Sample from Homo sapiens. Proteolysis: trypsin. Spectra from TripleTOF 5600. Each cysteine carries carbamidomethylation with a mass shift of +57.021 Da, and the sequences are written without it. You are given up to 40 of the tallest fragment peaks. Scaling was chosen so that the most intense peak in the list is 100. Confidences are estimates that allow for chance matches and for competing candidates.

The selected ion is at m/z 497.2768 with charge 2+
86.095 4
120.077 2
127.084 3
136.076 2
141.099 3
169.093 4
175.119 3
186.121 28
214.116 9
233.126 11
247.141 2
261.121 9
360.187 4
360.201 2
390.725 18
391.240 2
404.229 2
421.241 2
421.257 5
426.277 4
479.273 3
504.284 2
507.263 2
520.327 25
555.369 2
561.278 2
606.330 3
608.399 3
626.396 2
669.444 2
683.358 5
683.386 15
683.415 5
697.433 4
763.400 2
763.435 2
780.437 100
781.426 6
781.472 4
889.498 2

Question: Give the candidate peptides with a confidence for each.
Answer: NVPYVFVR (very high, 99%)

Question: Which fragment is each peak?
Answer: 136.076 is Y immonium | 175.119 is y1 | 186.121 is a2 | 214.116 is b2 | 233.126 is int. PY-CO | 261.121 is int. PY | 390.725 is y6 2+ | 404.229 is y3-NH3 | 421.257 is y3 | 507.263 is int. PYVF | 520.327 is y4 | 606.330 is int. PYVFV | 683.386 is y5 | 763.400 is y6-NH3 | 780.437 is y6

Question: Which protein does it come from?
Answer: NHP2-like protein 1 (SNU13, P55769), residues 77 to 84.

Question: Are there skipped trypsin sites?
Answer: There are none.

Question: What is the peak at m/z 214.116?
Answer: The signal at m/z 214.116 is annotated b2: the first 2 residues (NV), charge 1+.

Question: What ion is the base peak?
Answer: The peak at m/z 780.437 comes from y6, that is, the last 6 residues (PYVFVR), charge 1+.